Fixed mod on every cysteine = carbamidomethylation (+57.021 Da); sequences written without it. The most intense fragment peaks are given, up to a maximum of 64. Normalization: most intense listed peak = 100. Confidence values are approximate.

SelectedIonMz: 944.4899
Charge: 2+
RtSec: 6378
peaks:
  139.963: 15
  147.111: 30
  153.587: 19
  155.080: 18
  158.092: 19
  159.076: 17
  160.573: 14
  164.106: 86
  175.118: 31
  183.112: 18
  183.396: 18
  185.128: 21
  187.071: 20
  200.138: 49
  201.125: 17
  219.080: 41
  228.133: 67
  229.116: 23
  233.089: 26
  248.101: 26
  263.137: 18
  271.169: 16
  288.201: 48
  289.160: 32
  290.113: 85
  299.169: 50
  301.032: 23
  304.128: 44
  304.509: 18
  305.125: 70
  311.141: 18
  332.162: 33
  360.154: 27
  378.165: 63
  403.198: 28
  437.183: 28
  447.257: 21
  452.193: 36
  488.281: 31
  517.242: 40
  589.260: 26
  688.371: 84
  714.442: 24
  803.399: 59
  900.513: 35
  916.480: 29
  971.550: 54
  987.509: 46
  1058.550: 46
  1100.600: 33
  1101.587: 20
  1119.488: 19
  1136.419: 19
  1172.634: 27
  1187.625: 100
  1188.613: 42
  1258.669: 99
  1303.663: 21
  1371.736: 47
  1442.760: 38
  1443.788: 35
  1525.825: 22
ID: NLAM(+15.99)ALASEAGELLAELR (confidence 99%)
Chemical formula: C80H138N22O28S; Calculated mass: 1886.9772 Da; Precursor error: -6.3 ppm; Intensity explained: 42%; Bonds covered: 13 of 17; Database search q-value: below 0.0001; Species: Nitrospira moscoviensis; Observed mass: 1886.965 Da; Residues the ladder does not order: N1-L2, G11-E12, A15-E16
Matched peaks: 175.12 (y1), 288.20 (y2), 488.28 (y4), 714.44 (y6), 900.51 (y8), 971.55 (y9), 1100.60 (y10), 1187.63 (y11), 1258.67 (y12), 1371.74 (y13), 1442.76 (y14), 228.13 (b2), 299.17 (b3), 517.24 (b5), 158.09 (y1-NH3), 1525.83 (y15-CH4SO), 200.14 (a2), 290.11 (int AM(+15.99)A), 332.16 (int LAM(+15.99)), 403.20 (int LAM(+15.99)A)

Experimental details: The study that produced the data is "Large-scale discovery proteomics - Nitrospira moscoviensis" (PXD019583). Sample from Nitrospira moscoviensis. Experimental condition: run type: fraction series; strain: M-1; genome: NZ_CP011801.1; material: cells; medium: NOB mineral salts medium with nitrite; setting: membrane bioreactor, steady state; extract: soluble protein fraction, high pH reversed-phase fractionated; fraction: high pH fraction 6. The peptides come from proteins digested with trypsin. Instrument | Q Exactive.